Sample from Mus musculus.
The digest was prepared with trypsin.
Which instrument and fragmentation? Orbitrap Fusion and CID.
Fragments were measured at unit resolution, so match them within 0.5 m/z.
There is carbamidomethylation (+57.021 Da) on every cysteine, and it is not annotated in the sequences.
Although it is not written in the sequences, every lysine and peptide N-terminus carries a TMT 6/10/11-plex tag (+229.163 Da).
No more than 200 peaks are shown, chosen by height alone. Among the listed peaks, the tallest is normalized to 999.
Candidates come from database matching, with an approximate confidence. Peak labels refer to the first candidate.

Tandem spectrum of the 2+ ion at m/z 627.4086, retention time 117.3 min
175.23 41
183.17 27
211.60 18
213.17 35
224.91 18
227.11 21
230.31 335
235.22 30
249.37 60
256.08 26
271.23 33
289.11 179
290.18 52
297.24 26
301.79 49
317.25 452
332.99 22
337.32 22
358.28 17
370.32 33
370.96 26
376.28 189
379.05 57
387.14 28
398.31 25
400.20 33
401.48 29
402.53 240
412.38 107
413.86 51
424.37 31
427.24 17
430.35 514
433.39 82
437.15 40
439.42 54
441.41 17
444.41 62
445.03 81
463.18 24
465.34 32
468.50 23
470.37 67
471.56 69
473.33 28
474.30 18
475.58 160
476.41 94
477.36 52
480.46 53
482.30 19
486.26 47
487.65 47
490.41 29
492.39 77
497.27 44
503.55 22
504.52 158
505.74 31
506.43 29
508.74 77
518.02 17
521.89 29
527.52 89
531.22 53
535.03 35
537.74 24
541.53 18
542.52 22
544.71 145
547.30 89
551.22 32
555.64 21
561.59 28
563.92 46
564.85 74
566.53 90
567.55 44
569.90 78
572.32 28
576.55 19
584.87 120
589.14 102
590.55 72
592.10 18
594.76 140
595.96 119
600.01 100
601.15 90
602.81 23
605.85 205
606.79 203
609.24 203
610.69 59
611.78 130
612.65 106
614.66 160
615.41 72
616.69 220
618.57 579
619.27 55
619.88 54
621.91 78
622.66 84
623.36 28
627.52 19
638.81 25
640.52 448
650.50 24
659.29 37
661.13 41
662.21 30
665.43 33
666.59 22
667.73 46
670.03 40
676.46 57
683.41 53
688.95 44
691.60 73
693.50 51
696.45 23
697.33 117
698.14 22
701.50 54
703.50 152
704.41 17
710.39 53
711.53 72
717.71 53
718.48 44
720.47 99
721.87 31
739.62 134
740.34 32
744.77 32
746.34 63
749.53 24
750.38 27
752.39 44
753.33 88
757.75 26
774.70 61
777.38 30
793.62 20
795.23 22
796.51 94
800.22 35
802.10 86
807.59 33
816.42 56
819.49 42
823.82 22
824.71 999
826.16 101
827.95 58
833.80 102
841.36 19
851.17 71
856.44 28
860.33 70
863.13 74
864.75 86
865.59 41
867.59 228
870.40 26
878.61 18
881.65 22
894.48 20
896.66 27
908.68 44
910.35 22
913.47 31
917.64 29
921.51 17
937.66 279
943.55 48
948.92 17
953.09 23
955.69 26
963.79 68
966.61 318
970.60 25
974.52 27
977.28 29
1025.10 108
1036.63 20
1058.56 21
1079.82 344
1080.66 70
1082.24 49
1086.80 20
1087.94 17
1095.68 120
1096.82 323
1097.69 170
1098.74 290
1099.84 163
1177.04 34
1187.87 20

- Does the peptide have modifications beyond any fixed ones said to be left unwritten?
  No reportable modification.

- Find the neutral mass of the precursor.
  1252.803 Da, the result of (m/z minus 1.00728) times 2.

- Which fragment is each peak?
  175.23: y(1) | 824.71: y(7) | 937.66: y(8) | 317.25: b(1) | 430.35: b(2) | 527.52: b(3) | 640.52: b(4) | 739.62: b(5) | 867.59: b(6) | 966.61: b(7) | 1079.82: b(8) | 271.23: y(2)-17 | 807.59: y(7)-17 | 412.38: b(2)-18 | 618.57: p-18^2 | 1080.66: b(8) M+1

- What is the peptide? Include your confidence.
  SIPIVQVLR
Certainty: 0.99